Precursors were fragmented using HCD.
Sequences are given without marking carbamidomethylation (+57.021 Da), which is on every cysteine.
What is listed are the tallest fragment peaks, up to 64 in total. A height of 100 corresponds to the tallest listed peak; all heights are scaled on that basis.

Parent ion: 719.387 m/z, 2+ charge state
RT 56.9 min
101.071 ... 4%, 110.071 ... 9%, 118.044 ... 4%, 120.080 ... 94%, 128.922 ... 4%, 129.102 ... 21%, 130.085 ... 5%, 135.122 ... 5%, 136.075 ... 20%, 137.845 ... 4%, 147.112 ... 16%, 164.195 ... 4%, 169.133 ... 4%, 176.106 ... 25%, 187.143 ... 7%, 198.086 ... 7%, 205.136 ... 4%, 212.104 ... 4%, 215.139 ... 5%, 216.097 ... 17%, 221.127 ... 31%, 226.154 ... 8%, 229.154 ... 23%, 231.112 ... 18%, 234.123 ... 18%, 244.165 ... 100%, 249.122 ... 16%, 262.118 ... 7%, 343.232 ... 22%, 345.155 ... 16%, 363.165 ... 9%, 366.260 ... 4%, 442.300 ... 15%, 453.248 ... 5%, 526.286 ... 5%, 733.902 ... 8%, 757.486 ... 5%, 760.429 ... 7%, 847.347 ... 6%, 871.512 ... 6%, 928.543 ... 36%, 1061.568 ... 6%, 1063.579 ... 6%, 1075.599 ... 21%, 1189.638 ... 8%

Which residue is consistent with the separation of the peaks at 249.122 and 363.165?
The observed gap, 114.043, agrees with the residue mass of asparagine (N), 114.043.

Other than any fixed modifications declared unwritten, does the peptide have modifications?
No, nothing to report.

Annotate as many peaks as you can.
{"imm. F": 120.080, "y_1-H2O": 129.102, "y_1-NH3": 130.085, "y_1": 147.112, "internal TI-CO": 187.143, "internal TN-H2O": 198.086, "internal TI": 215.139, "internal TN": 216.097, "a_2": 221.127, "y_2-H2O": 226.154, "b_2-H2O": 231.112, "internal NF-CO": 234.123, "y_2": 244.165, "b_2": 249.122, "internal NF": 262.118, "y_3": 343.232, "b_3-H2O": 345.155, "b_3": 363.165, "y_4": 442.300, "y_7": 757.486, "y_9": 928.543}

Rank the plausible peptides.
FTNFGNTTIVVPK, very strong, 99%